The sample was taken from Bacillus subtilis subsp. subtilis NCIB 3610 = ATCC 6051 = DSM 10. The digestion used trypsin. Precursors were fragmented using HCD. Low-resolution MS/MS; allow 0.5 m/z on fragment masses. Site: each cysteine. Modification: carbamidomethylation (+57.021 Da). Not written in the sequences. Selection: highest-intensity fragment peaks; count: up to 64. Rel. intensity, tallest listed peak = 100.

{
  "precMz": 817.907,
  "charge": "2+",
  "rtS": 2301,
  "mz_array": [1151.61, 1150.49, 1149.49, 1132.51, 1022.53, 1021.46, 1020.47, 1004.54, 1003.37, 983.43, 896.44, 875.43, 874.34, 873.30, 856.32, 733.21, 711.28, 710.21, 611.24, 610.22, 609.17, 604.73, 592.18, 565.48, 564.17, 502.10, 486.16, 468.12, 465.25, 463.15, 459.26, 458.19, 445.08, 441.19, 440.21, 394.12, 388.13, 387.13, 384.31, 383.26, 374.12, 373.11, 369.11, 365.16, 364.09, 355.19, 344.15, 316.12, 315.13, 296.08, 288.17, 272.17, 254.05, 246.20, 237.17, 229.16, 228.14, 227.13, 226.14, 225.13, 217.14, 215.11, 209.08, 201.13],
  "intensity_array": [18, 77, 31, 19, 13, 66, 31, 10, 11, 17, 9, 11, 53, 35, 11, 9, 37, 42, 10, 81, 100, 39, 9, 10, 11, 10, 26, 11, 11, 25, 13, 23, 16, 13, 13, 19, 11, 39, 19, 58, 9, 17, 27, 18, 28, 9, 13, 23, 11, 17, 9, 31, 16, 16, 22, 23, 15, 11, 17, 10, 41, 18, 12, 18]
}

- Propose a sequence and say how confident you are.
  GITDVEFYTPEHVK
Reliability: high, 99%

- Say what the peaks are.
  y2 246.20, y3 383.26, y5 609.17, y6 710.21, y7 873.30, y8 1020.47, y9 1149.49, b3 272.17, b4 387.13, b5 486.16, y2-H2O 228.14, y2-NH3 229.16, y5-NH3 592.18, y7-NH3 856.32, y9-NH3 1132.51, b3-H2O 254.05, b4-H2O 369.11, b5-H2O 468.12, a5 458.19, y3 13C 384.31, b4 13C 388.13

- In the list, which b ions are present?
  b3, b4 and b5.